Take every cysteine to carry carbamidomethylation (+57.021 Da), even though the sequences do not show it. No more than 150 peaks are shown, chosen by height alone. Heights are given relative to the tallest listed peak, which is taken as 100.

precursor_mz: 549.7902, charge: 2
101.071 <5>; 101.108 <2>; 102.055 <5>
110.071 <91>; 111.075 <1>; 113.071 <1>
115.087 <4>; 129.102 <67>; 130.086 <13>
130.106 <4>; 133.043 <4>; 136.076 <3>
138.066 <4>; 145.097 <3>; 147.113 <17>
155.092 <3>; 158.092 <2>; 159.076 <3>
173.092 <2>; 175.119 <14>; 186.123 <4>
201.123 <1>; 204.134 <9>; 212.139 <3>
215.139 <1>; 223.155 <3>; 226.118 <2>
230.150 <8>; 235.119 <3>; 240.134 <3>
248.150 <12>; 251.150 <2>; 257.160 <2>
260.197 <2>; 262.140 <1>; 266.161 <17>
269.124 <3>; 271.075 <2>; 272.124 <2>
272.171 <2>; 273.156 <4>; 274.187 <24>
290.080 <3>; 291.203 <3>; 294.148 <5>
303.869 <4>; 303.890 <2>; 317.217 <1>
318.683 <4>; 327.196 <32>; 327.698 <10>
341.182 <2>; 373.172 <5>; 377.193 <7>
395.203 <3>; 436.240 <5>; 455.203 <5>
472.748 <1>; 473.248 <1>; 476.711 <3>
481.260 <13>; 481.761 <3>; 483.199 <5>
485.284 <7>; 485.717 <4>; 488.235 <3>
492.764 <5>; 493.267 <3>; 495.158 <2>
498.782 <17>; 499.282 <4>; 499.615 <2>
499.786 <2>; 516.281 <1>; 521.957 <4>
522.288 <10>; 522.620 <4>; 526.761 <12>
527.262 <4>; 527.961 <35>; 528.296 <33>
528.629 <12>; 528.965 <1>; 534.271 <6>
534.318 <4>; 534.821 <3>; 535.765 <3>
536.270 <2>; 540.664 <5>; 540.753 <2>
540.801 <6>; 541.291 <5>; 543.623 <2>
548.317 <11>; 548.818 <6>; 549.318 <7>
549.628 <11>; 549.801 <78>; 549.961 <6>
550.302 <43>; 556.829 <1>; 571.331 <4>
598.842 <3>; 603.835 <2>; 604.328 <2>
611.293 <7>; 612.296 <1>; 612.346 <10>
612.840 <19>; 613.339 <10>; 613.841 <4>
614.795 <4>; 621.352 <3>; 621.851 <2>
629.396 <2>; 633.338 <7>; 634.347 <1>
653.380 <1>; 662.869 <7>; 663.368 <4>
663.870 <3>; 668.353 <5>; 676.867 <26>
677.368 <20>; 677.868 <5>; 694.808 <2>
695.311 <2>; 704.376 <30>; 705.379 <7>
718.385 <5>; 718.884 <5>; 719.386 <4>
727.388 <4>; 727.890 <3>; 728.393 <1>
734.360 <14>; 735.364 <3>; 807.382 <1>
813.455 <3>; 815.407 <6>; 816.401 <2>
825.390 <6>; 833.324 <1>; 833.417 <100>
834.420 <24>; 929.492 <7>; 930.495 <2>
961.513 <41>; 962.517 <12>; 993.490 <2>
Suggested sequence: HKEAVMEVR
ID confidence: firm, 99%
Also possible: -
Modified residues: none
Calculated monoisotopic mass: 1097.5652 Da
Explained intensity: 34%
Species: Homo sapiens
Neutral mass: 1097.566 Da
Order not fixed by the main ion series: M6-E7
Identified fragments: 101.108 (imm. K) | 102.055 (imm. E) | 110.071 (imm. H) | 111.075 (imm. H isotope) | 158.092 (y1-NH3) | 175.119 (y1) | 248.150 (b2-H2O) | 257.160 (y2-NH3) | 266.161 (b2) | 274.187 (y2) | 377.193 (b3-H2O) | 395.203 (b3) | 472.748 (y8-NH3 2+) | 473.248 (y8-NH3 2+ isotope) | 481.260 (y8 2+) | 481.761 (y8 2+ isotope) | 534.271 (y4) | 633.338 (y5) | 704.376 (y6) | 705.379 (y6 isotope) | 807.382 (b7-H2O) | 815.407 (y7-H2O) | 825.390 (b7) | 833.417 (y7) | 834.420 (y7 isotope) | 961.513 (y8) | 962.517 (y8 isotope)

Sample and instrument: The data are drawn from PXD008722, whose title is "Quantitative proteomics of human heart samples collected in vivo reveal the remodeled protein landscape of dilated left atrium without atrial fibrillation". The biological material was derived from Homo sapiens. The peptides come from proteins digested with trypsin. Instrument used: Q Exactive. Fragmentation used: HCD.